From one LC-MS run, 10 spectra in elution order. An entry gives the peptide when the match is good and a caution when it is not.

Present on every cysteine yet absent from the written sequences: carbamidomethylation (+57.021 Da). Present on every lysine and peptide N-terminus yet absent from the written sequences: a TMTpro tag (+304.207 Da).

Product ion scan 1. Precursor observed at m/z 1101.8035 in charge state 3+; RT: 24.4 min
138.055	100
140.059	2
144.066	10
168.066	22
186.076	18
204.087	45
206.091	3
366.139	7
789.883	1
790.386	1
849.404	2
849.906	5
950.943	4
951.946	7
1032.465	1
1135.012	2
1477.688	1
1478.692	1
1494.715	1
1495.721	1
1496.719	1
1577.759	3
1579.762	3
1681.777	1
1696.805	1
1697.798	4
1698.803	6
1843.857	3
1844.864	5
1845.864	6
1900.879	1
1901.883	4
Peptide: no peptide assigned
Observed mass: 3302.389 Da

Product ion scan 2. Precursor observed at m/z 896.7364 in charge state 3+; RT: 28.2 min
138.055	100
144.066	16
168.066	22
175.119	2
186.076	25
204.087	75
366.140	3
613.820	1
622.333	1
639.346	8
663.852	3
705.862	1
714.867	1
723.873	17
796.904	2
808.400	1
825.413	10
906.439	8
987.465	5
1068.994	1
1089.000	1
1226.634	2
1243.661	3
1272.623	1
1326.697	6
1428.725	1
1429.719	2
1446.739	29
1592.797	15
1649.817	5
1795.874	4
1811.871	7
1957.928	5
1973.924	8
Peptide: AN(HexNAc4Hex3Fuc1)DTSYIR (90%)
Elemental formula: C103[13C]7H179N17[15N]2O57 | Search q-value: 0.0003 | Source protein: Mimecan (OGN, P20774) | Taxon: Homo sapiens | Observed mass: 2687.187 Da | Residues whose order the peaks leave open: A1-D3, T4-I7
Assigned peaks: 138.055 HexNAc fragment; 204.087 HexNAc; 1446.739 Y1+; 186.076 HexNAc-H2O; 168.066 HexNAc-2H2O; 723.873 Y1++; 144.066 HexNAc fragment; 1592.797 Y1+Fuc+; 825.413 Y2++; 1973.924 Y4+; 639.346 y5+; 906.439 Y3++; 1811.871 Y3+; 987.465 Y4++; 1649.817 Y2+; 1795.874 Y2+Fuc+; 1243.661 Y0+; 366.140 HexHexNAc; 796.904 Y1+Fuc++; 175.119 y1+; 622.333 Y0++

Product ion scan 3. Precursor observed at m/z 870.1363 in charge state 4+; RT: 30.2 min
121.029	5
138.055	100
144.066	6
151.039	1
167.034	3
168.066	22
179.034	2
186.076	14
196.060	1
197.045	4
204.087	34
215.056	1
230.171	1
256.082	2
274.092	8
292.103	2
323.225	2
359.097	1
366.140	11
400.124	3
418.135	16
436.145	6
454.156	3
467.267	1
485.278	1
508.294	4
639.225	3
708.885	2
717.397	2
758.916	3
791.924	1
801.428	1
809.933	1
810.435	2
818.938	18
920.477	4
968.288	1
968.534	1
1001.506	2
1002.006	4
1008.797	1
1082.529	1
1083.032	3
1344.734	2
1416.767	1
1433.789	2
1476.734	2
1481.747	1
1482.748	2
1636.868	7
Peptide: unknown
Observed mass: 3476.516 Da

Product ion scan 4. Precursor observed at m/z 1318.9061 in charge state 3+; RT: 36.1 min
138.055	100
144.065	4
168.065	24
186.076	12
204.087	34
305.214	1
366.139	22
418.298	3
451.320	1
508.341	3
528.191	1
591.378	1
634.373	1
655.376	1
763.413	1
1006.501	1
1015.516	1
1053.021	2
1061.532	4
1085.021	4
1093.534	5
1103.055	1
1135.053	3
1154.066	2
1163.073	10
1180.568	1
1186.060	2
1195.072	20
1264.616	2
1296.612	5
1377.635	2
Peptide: ISEENETTCYM(ox)GK, glycosylated (about 1769 Da of glycan, composition uncertain) (90%)
Observed mass: 3953.696 Da
Assigned peaks: 138.055 HexNAc fragment; 204.087 HexNAc; 168.065 HexNAc-2H2O; 366.139 HexHexNAc; 1195.072 Y1++; 186.076 HexNAc-H2O; 1093.534 Y0++; 1296.612 Y2++; 144.065 HexNAc fragment; 418.298 b1+; 508.341 y2+; 1377.635 Y3++; 1180.568 y7+; 451.320 y1+; 634.373 b3+; 655.376 y3+; 1015.516 y6-CH4SO+; 528.191 Hex2HexNAc; 591.378 y3-CH4SO+; 1006.501 b6+; 763.413 b4+; 305.214 intact tag

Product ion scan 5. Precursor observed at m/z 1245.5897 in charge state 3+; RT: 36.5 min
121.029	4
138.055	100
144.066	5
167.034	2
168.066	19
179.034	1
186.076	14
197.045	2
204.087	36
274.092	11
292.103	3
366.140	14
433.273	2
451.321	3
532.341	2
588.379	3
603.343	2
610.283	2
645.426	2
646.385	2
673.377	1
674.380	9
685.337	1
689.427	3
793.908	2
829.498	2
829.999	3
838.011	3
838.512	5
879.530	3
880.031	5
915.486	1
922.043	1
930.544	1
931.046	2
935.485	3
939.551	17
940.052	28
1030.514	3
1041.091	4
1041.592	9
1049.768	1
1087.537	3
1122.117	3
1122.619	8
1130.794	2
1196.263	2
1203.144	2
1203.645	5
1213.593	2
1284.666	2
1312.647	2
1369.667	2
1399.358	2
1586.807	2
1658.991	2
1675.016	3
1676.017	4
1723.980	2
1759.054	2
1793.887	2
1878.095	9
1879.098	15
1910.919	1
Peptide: QVIQNVTHK carrying about 2060 Da of N-glycan of unsettled composition (90%)
Observed mass: 3733.747 Da
Assigned peaks: 138.055 HexNAc fragment; 204.087 HexNAc; 940.052 Y1++ 13C; 168.066 HexNAc-2H2O; 939.551 Y1++; 1879.098 Y1+ 13C; 186.076 HexNAc-H2O; 366.140 HexHexNAc; 274.092 NeuAc-H2O; 1878.095 Y1+; 1041.592 Y2++ 13C; 1122.619 Y3++ 13C; 144.066 HexNAc fragment; 1203.645 Y4++ 13C; 1041.091 Y2++; 1676.017 Y0+ 13C; 1122.117 Y3++; 451.321 y1+; 689.427 y3+; 1675.016 Y0+; 292.103 NeuAc; 588.379 y2+; 838.011 Y0++; 433.273 b1+; 1203.144 Y4++; 532.341 b2+; 645.426 b3+

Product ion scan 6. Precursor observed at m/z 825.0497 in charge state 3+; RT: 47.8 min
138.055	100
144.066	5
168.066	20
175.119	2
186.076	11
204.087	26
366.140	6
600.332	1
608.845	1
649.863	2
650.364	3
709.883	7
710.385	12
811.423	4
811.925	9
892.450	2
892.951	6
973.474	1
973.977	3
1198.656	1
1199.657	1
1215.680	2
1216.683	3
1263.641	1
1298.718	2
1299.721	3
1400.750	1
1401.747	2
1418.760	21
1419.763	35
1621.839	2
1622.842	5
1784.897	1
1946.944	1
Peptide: no peptide assigned
Observed mass: 2472.127 Da

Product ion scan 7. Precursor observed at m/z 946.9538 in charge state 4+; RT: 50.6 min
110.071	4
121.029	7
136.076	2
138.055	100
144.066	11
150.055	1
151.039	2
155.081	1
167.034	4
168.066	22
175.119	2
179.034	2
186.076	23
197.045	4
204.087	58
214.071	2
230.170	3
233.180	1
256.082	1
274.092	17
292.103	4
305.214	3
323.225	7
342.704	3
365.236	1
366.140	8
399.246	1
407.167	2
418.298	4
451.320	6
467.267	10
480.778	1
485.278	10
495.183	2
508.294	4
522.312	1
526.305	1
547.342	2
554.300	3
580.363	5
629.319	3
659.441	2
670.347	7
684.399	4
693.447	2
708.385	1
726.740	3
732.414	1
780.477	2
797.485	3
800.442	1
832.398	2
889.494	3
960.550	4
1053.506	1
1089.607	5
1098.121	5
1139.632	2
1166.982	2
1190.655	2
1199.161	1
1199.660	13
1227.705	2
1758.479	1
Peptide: LEHLYLNN(HexNAc4Hex3NeuAc1)NSIEK (90%)
Elemental formula: C147[13C]14H260N26[15N]4O72 | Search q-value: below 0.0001 | Source protein: Prolargin (PRELP, P51888) | Taxon: Homo sapiens | Observed mass: 3783.786 Da | Residues whose order the peaks leave open: L6-N9
Assigned peaks: 138.055 HexNAc fragment; 204.087 HexNAc; 186.076 HexNAc-H2O; 168.066 HexNAc-2H2O; 274.092 NeuAc-H2O; 1199.660 Y1++; 144.066 HexNAc fragment; 366.140 HexHexNAc; 451.320 y1+; 1098.121 Y0++; 580.363 y2+; 292.103 NeuAc; 960.550 b5+; 110.071 imm H; 418.298 b1+; 684.399 b3+; 797.485 b4+; 342.704 b3++; 305.214 intact tag; 780.477 y4+; 693.447 y3+; 547.342 b2+; 136.076 imm Y; 480.778 b5++; 399.246 b4++; 732.414 Y0+++; 708.385 b9++

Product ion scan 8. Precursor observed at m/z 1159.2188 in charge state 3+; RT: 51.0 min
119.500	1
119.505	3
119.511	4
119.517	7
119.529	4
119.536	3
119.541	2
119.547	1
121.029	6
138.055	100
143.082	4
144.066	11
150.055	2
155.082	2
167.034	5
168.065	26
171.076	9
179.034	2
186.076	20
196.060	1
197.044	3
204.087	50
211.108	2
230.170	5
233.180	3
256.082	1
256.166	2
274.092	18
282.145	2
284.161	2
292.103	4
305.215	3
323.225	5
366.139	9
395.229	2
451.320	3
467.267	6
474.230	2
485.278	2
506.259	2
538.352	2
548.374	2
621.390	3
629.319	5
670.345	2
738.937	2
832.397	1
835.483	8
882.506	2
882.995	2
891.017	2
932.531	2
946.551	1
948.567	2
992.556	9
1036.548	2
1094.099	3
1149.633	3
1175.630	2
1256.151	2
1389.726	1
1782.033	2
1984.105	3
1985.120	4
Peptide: N(HexNAc3Hex4Fuc1NeuAc1)ETLALPAESK (90%)
Elemental formula: C131[13C]14H241N19[15N]4O72 | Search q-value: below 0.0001 | Source protein: Target of Nesh-SH3 (ABI3BP, Q7Z7G0) | Taxon: Homo sapiens | Observed mass: 3474.635 Da | Residues whose order the peaks leave open: N1-A5, P7-E9
Assigned peaks: 138.055 HexNAc fragment; 204.087 HexNAc; 168.065 HexNAc-2H2O; 186.076 HexNAc-H2O; 274.092 NeuAc-H2O; 144.066 HexNAc fragment; 366.139 HexHexNAc; 992.556 Y1++; 835.483 y5+; 1985.120 Y1+ 13C; 292.103 NeuAc; 451.320 y1+; 1984.105 Y1+; 1094.099 Y2++; 305.215 intact tag; 948.567 y6+; 538.352 y2+; 891.017 Y0++; 1256.151 Y4++; 946.551 b6+

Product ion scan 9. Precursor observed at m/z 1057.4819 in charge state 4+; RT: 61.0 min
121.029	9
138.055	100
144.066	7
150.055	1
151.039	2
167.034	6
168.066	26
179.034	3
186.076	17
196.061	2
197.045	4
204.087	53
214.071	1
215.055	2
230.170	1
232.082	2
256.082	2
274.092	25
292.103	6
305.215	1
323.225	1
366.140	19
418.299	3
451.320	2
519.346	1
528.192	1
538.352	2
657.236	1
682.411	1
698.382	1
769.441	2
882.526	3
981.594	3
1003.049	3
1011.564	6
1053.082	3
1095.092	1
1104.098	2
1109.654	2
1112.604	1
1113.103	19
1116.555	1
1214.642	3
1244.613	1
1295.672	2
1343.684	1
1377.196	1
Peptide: ITYSIVQTN(HexNAc4Hex5NeuAc2)CSK (90%)
Elemental formula: C160[13C]14H286N24[15N]4O88S | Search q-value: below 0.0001 | Source protein: Kininogen-1 (KNG1, P01042) | Taxon: Homo sapiens | Observed mass: 4225.898 Da | Residues whose order the peaks leave open: T8-N9
Assigned peaks: 138.055 HexNAc fragment; 204.087 HexNAc; 168.066 HexNAc-2H2O; 274.092 NeuAc-H2O; 1113.103 Y1++; 366.140 HexHexNAc; 186.076 HexNAc-H2O; 144.066 HexNAc fragment; 292.103 NeuAc; 1011.564 Y0++; 418.299 b1+; 981.594 b6+; 1214.642 Y2++; 882.526 b5+; 769.441 b4+; 451.320 y1+; 538.352 y2+; 1109.654 b7+; 1295.672 Y3++; 698.382 y3+; 528.192 Hex2HexNAc; 305.215 intact tag; 682.411 b3+; 519.346 b2+; 657.236 HexHexNAcNeuAc

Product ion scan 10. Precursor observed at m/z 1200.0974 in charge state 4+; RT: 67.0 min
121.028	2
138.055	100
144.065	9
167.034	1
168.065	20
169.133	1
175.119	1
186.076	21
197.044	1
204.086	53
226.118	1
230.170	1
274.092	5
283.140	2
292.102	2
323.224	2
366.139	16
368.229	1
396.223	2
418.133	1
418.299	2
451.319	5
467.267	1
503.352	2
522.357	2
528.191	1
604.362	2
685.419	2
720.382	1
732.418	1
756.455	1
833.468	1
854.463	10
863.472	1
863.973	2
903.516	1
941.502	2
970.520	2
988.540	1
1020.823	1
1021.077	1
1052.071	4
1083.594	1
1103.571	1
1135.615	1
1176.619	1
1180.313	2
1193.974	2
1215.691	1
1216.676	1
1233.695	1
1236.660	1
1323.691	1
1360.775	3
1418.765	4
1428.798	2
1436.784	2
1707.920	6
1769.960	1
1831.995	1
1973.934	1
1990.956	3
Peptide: none found
Observed mass: 4796.360 Da

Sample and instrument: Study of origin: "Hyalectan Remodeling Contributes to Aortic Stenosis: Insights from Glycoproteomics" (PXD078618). Organism(s): Homo sapiens. Recorded for this sample: material: aortic valve leaflet; extract: guanidine HCl extract, glycopeptide enriched (HILIC-Z); multiplexed groups: control valve, noncalcified and calcified regions of diseased valve, pooled reference. Protease for the digest: trypsin. MS/MS on Orbitrap Ascend, fragmentation by HCD.